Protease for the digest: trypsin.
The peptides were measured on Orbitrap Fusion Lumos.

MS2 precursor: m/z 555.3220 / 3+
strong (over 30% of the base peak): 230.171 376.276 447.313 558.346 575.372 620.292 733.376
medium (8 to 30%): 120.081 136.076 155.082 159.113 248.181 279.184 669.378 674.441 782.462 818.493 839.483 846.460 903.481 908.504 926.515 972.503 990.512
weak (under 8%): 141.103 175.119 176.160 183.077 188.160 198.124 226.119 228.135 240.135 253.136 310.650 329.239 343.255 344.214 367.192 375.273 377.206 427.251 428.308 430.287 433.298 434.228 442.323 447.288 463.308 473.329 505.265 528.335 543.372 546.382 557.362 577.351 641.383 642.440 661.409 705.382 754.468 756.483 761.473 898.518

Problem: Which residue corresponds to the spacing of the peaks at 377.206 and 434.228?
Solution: It works out to 57.022, which fits glycine (G) (residue mass 57.021).

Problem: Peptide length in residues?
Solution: Residues: 12.

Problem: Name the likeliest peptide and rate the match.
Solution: {"[+229.1629]-M[+15.9949]GADLLGSVQAK[+229.1629]": "99%"}

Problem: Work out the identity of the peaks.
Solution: {"228.135": "int. VQ", "230.171": "tag ion", "376.276": "y1", "377.206": "b1", "430.287": "y2-NH3", "434.228": "b2", "447.313": "y2", "505.265": "b3", "557.362": "y3-H2O", "558.346": "y3-NH3", "575.372": "y3", "620.292": "b4", "669.378": "b5-CH4SO", "674.441": "y4", "705.382": "a5", "733.376": "b5", "761.473": "y5", "782.462": "b6-CH4SO", "818.493": "y6", "839.483": "b7-CH4SO", "846.460": "b6", "903.481": "b7", "926.515": "b8-CH4SO", "972.503": "b8-H2O", "990.512": "b8"}

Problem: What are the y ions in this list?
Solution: y1, y2, y3, y4, y5 and y6.

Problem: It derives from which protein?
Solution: CLIP-associating protein 1 (Clasp1, Q80TV8), residues 944 to 955; number of other genes with the same peptide: 1.

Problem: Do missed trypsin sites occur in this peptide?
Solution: Zero missed sites.

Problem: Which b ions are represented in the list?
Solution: b1, b2, b3, b4, b5, b6, b7 and b8.